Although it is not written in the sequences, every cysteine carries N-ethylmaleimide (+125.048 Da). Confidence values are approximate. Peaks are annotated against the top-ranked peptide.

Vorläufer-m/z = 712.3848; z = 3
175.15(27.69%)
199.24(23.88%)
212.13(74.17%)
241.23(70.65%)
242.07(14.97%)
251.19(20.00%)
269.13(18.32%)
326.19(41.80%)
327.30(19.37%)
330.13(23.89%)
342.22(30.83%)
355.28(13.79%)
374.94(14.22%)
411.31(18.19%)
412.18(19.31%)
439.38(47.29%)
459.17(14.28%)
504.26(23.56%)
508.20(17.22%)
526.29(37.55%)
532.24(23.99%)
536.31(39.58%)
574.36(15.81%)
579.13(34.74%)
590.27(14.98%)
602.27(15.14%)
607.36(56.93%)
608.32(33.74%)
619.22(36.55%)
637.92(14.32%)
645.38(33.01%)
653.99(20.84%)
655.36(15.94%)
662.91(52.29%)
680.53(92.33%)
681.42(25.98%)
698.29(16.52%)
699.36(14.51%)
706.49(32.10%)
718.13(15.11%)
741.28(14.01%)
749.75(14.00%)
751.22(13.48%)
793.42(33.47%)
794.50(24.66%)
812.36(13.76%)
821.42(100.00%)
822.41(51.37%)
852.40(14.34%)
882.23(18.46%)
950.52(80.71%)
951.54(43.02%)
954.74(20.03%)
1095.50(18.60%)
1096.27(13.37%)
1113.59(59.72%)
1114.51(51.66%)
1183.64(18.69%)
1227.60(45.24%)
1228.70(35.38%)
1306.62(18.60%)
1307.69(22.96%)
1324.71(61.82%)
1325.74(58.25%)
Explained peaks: 175.15 -> y1; 536.31 -> y4; 607.36 -> y5; 821.42 -> y7; 950.52 -> y8; 1113.59 -> y9; 1227.60 -> y10; 1324.71 -> y11; 662.91 -> y11^2+; 269.13 -> b2; 326.19 -> b3; 439.38 -> b4; 526.29 -> b5; 698.29 -> b7; 590.27 -> y5-NH3; 1306.62 -> y11-H2O; 653.99 -> y11-H2O^2+; 251.19 -> b2-H2O; 241.23 -> a2; 411.31 -> a4 or y7^2+; 822.41 -> y7 13C; 951.54 -> y8 13C; 1114.51 -> y9 13C; 1228.70 -> y10 13C; 1325.74 -> y11 13C
Top hit: (ac)-LIGLSATLPNYEDVATFLR (medium, 80%); else none of these (very low, 20%)
Precursor neutral mass: 2134.133 Da

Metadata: The study's record names Homo sapiens and Mus musculus. Sample conditions: extract: in-gel tryptic digest. The sample was digested using trypsin. MS/MS on Orbitrap Fusion Lumos, fragmentation by HCD. Expect fragment mass errors of up to 0.5 m/z.